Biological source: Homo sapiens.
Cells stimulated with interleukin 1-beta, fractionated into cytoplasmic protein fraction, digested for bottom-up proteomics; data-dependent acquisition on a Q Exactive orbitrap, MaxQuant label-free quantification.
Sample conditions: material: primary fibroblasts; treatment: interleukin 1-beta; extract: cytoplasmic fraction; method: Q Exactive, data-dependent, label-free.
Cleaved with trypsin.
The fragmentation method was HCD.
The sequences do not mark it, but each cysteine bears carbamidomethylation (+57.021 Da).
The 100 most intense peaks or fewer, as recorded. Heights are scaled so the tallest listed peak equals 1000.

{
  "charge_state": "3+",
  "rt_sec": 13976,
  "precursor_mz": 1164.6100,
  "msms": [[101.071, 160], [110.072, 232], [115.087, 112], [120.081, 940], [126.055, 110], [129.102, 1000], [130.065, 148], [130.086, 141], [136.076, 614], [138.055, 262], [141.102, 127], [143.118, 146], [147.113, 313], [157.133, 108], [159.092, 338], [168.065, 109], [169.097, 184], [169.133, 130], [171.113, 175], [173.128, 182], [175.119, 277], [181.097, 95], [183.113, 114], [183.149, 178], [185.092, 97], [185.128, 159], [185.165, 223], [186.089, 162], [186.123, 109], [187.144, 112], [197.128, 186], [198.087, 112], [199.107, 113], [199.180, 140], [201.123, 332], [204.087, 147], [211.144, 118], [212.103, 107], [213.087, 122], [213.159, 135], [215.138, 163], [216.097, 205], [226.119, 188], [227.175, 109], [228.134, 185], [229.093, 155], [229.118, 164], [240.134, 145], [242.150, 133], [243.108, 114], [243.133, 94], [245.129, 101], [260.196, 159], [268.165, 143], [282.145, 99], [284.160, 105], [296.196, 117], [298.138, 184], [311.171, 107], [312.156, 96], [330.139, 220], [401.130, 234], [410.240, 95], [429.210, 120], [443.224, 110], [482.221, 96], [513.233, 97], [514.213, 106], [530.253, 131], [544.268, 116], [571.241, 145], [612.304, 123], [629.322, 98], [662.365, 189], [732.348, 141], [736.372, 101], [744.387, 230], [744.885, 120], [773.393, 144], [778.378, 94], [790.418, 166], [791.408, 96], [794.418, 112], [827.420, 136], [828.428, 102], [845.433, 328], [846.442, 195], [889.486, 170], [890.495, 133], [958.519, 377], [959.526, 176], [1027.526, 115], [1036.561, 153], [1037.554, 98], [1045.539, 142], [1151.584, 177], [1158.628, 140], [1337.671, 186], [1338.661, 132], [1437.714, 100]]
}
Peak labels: 101.071 (Imm-Q), 120.081 (b2-H2O^2), 129.102 (y1-H2O), 130.086 (y1-NH3), 147.113 (y1), 159.092 (Imm-W), 240.134 (b2-NH3), 243.108 (internal GQG), 330.139 (internal QSN), 429.210 (internal VQSN), 443.224 (b4), 544.268 (b5), 662.365 (y5), 732.348 (b7), 736.372 (b14-NH3^2), 773.393 (y6-NH3), 790.418 (y6), 794.418 (b15^2), 827.420 (b8-H2O), 828.428 (b8-H2O M+1), 845.433 (b8), 846.442 (b8 M+1), 889.486 (y7), 890.495 (y7 M+1), 958.519 (b9), 959.526 (b9 M+1), 1027.526 (b10-H2O), 1036.561 (y8), 1045.539 (b10), 1151.584 (y9), 1158.628 (b11), 1337.671 (y10)
Matches:
* KQDATSTIISITN(deam)NVIGQGLVWDFVQSNWKK (prob. 40%)
* KQDATSTIISITNN(deam)VIGQGLVWDFVQSNWKK (prob. 25%)
* KQDATSTIISITNNVIGQ(deam)GLVWDFVQSNWKK (prob. 25%)
* KQDATSTIISITNNVIGQGLVWDFVQSNWKK picked at isotope +1 (prob. 5%)
Protein match: Aminopeptidase N (ANPEP, P15144)
Location: 856-886
Taxon: Homo sapiens
Neutral mass: 3490.808 Da